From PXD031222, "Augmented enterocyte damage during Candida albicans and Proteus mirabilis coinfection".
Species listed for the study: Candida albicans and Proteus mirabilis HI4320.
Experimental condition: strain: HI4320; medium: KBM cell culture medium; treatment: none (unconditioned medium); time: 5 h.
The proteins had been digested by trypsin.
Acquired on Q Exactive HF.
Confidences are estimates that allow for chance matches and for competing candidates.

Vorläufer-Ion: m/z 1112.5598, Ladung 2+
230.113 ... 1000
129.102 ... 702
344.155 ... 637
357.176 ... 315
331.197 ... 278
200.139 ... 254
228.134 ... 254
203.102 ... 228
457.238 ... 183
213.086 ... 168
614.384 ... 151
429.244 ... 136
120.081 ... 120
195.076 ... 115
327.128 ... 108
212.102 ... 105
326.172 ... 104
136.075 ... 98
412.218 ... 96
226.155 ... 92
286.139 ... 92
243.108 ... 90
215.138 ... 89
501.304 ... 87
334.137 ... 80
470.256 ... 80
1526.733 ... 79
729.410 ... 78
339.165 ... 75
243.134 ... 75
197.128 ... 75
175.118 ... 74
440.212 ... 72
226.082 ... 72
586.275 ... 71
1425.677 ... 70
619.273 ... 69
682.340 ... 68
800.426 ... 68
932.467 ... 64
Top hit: TQNIELTAQYDFADLGIKPS (99%)
Modifications: none
Formula: C99H154N24O34
Precursor mass error: -0.4 ppm
Bond coverage: 9 of 19
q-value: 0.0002
Observed mass: 2223.105 Da
Order taken from the database: T1-Q2, L6-A13, G16-I17, P19-S20
Identified fragments: F immonium (120.08), Y immonium (136.08), internal LT-H2O (197.13), internal NI-CO (200.14), y(2) (203.10), b(2)-H2O (212.10), b(2)-NH3 (213.09), internal LT (215.14), internal KP (226.16), internal NI (228.13), b(2) (230.11), internal QN (243.11), internal IE (243.13), internal DLG (286.14), b(3)-NH3 (327.13), y(3) (331.20), internal DFA (334.14), internal NIE-H2O (339.17), b(3) (344.16), internal NIE (357.18), a(4) (429.24), b(4)-NH3 (440.21), b(4) (457.24), internal NIEL (470.26), y(5) (501.30), b(5) (586.28), y(6) (614.38), b(6)-NH3 (682.34), y(7) (729.41), y(17)-NH3++ (932.47)